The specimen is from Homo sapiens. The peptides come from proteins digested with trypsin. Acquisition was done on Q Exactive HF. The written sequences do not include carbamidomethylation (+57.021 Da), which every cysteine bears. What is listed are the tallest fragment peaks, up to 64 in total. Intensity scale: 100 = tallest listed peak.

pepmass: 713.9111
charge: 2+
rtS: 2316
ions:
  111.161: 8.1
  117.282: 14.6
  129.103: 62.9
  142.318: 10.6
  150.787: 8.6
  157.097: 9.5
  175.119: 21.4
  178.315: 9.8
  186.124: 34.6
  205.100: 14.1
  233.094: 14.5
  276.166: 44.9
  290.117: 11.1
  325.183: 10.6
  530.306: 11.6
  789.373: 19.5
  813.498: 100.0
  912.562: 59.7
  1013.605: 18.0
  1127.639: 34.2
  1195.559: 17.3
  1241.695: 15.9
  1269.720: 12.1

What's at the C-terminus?
Arginine, symbol R.

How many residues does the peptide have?
The peptide has 13 residues.

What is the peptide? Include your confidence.
GKNNTVGLIQLNR
Confidence: 99%

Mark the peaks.
y1 = 175.12 | y4 = 530.31 | y7 = 813.50 | y8 = 912.56 | y9 = 1013.61 | y10 = 1127.64 | y11 = 1241.70 | b2 = 186.12 | int. VG-CO = 129.10 | int. VG = 157.10

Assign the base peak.
The signal at m/z 813.498 corresponds to y7, namely the last 7 residues (GLIQLNR), charge 1+.

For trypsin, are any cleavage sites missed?
1, located after K2.